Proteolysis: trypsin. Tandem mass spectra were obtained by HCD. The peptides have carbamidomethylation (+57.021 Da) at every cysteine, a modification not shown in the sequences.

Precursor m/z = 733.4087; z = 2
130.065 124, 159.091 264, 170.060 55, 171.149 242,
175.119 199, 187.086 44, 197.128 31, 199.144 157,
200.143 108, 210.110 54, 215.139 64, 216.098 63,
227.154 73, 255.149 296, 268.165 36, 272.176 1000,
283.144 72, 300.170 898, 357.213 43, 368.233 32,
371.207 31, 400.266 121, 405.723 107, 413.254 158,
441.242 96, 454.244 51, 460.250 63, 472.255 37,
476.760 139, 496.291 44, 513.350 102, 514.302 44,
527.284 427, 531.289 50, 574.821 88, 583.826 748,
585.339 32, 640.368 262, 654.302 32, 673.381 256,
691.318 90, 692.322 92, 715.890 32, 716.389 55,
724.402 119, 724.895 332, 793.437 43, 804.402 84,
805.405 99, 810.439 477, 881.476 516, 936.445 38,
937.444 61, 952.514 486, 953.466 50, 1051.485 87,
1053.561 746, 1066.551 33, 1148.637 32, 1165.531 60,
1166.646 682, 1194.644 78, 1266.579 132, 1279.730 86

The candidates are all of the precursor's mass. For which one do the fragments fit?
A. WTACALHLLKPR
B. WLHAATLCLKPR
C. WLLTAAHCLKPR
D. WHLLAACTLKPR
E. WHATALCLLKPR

The answer is C. Tally of matched b and y ions: 9 for A, 14 for B, 24 for C, 9 for D and 9 for E.

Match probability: 99%
What each peak is: 175.119 = y1+ | 400.266 = y3+ | 513.350 = y4+ | 673.381 = y5+ | 810.439 = y6+ | 405.723 = y6++ | 881.476 = y7+ | 441.242 = y7++ | 952.514 = y8+ | 476.760 = y8++ | 1053.561 = y9+ | 527.284 = y9++ | 1166.646 = y10+ | 583.826 = y10++ | 1279.730 = y11+ | 640.368 = y11++ | 300.170 = b2+ | 413.254 = b3+ | 514.302 = b4+ | 585.339 = b5+ | 793.437 = b7+ | 953.466 = b8+ | 1066.551 = b9+ | 1194.644 = b10+ | 1148.637 = y10-H2O+ | 574.821 = y10-H2O++ | 496.291 = b4-H2O+ | 724.402 = parent-H2O++ | 724.895 = parent-NH3++ | 197.128 = LT-H2O internal | 215.139 = LT internal | 357.213 = LTAA internal | 159.091 = immonium W
Looks chimeric with: VVTNNMICAGLDR/2 at m/z 731.86, with 199.144 = b2+ | 460.250 = y4+ | 531.289 = y5+ | 691.318 = y6+ | 804.402 = y7+